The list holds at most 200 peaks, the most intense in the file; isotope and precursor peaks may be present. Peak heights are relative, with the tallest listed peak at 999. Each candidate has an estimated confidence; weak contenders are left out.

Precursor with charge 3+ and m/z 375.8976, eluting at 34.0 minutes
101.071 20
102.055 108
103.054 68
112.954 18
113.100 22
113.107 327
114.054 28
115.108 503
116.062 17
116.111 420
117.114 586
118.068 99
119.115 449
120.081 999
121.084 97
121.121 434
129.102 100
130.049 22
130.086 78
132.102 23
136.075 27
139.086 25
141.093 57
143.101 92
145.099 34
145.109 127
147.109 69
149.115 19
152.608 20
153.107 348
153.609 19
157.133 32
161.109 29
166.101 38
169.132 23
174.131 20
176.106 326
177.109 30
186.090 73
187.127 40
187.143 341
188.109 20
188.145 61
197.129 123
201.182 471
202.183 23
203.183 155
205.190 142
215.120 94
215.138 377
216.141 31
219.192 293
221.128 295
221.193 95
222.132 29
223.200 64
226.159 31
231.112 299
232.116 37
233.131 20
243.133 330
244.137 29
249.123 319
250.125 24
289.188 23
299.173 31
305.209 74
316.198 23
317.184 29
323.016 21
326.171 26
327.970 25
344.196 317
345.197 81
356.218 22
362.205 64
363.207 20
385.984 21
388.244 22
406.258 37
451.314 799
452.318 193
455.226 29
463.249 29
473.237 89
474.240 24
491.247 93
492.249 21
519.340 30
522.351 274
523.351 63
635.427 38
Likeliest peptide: FTIELAK[iTRAQ8plex]
Certainty: 95%
PTMs: an iTRAQ 8-plex tag on K7; Molecular formula: C46[13C]7H88N11[15N]O14; Share of listed intensity explained: 50%; Backbone bonds with an ion: 5 of 6; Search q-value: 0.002; Precursor neutral mass: 1124.671 Da
Labelled peaks: y1 = 451.314 | y1++ = 226.159 | y2 = 522.351 | y3 = 635.427 | b2 = 249.123 | b3 = 362.205 | b4 = 491.247 | b2-H2O = 231.112 | b3-H2O = 344.196 | b4-H2O = 473.237 | a2 = 221.128 | a4 = 463.249 | E immonium = 102.055 | tag ion = 305.209 | reporter = 113.107 | reporter = 115.108 | reporter = 116.111 | reporter = 117.114 | reporter = 119.115 | reporter = 121.121 | a2 isotope = 222.132 | b2-H2O isotope = 232.116 | b2 isotope = 250.125 | b3-H2O isotope = 345.197 | b3 isotope = 363.207 | y1 isotope = 452.318 | b4-H2O isotope = 474.240 | b4 isotope = 492.249 | y2 isotope = 523.351

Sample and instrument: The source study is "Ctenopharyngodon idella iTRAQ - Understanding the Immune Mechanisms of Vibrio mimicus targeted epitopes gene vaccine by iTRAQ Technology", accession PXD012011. Biological source: Ctenopharyngodon idella. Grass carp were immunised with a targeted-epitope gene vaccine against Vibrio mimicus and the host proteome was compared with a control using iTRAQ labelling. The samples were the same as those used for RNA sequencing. Protein digestion was performed with trypsin. Instrument of acquisition: Q Exactive.